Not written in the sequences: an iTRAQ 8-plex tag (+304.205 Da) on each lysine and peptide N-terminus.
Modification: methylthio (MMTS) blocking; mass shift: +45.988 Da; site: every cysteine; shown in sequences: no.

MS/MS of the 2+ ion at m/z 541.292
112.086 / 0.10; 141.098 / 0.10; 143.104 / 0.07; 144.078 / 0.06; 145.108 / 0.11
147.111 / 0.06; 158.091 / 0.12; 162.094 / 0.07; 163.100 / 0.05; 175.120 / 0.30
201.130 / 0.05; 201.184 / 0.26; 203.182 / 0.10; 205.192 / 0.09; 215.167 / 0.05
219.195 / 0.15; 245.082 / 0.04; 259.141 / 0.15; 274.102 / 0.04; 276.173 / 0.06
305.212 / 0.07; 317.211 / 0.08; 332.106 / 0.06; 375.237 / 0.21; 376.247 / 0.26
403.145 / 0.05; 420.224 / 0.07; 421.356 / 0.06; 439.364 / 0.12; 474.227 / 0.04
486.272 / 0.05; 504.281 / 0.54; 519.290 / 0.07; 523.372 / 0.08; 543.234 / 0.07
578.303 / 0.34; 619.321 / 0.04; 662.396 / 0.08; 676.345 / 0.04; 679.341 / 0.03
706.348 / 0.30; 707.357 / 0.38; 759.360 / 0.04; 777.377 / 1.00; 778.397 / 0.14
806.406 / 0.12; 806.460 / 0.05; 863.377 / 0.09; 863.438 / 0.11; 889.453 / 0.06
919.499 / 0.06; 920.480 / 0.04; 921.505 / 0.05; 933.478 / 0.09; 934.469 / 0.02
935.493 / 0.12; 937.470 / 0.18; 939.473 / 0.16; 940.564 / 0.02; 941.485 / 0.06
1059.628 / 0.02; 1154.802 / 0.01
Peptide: ASDEVTR, 0.95
Bond coverage: 5 of 6
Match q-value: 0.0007
Protein's organism: Homo sapiens
Peak assignments:
112.086 / 0.10 ?; 141.098 / 0.10 ?; 143.104 / 0.07 ?; 144.078 / 0.06 ?; 145.108 / 0.11 ?
147.111 / 0.06 ?; 158.091 / 0.12 y1-17; 162.094 / 0.07 ?; 163.100 / 0.05 ?; 175.120 / 0.30 y1
201.130 / 0.05 ?; 201.184 / 0.26 ?; 203.182 / 0.10 ?; 205.192 / 0.09 ?; 215.167 / 0.05 ?
219.195 / 0.15 ?; 245.082 / 0.04 ?; 259.141 / 0.15 y2-17; 274.102 / 0.04 ?; 276.173 / 0.06 y2
305.212 / 0.07 tag ion; 317.211 / 0.08 ?; 332.106 / 0.06 ?; 375.237 / 0.21 y3; 376.247 / 0.26 b1
403.145 / 0.05 ?; 420.224 / 0.07 ?; 421.356 / 0.06 ?; 439.364 / 0.12 ?; 474.227 / 0.04 ?
486.272 / 0.05 y4-18; 504.281 / 0.54 y4; 519.290 / 0.07 ?; 523.372 / 0.08 ?; 543.234 / 0.07 ?
578.303 / 0.34 b3; 619.321 / 0.04 ?; 662.396 / 0.08 ?; 676.345 / 0.04 ?; 679.341 / 0.03 ?
706.348 / 0.30 y6; 707.357 / 0.38 b4; 759.360 / 0.04 ?; 777.377 / 1.00 ?; 778.397 / 0.14 ?
806.406 / 0.12 b5; 806.460 / 0.05 ?; 863.377 / 0.09 ?; 863.438 / 0.11 ?; 889.453 / 0.06 b6-18
919.499 / 0.06 ?; 920.480 / 0.04 ?; 921.505 / 0.05 ?; 933.478 / 0.09 ?; 934.469 / 0.02 ?
935.493 / 0.12 ?; 937.470 / 0.18 ?; 939.473 / 0.16 ?; 940.564 / 0.02 ?; 941.485 / 0.06 ?
1059.628 / 0.02 ?; 1154.802 / 0.01 ?

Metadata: Source organism: Homo sapiens. Recorded for this sample: strain: Calu-3; material: cells. Cleaved with trypsin. Spectrometer: TripleTOF 5600.